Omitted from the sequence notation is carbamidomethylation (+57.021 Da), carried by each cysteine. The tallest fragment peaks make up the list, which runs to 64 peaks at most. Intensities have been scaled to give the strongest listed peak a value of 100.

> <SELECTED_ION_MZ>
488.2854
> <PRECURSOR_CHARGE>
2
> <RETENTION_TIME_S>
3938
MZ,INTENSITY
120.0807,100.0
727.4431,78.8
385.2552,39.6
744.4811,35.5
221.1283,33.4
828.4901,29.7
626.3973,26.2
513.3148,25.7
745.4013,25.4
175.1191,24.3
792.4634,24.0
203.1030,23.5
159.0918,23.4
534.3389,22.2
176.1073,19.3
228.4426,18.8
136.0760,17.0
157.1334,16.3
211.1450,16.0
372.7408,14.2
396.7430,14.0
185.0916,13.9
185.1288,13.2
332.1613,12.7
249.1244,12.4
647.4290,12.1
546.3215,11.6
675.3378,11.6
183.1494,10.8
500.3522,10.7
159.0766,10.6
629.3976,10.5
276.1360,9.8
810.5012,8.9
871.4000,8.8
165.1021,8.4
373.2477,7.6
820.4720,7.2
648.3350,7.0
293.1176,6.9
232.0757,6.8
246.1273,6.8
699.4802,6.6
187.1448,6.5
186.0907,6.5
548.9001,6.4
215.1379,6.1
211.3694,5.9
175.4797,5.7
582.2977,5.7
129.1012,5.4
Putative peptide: FTTLQPLR
Confidence: confident, 99%
Not ruled out: none
PTMs: none
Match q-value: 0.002
Species: Rattus norvegicus
Termini: one end was not made by the enzyme
Order not shown by the fragments: P6-L7
Ion assignments:
120.0807 imm(F)
727.4431 y6
385.2552 y3
221.1283 a2
828.4901 y7
626.3973 y5
513.3148 y4
175.1191 y1
203.1030 internal-TT
211.1450 internal-PL
185.0916 internal-TT-18
332.1613 b3-18
249.1244 b2
183.1494 internal-PL-28
187.1448 internal-TL-28
215.1379 internal-TL

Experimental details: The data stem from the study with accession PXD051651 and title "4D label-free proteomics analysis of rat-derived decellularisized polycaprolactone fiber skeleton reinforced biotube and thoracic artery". The sample analysed here came from Rattus norvegicus. Experimental condition: material: decellularized polycaprolactone fiber reinforced biotube. Protease for the digest: trypsin. Note that the data were acquired on Orbitrap Fusion with HCD fragmentation.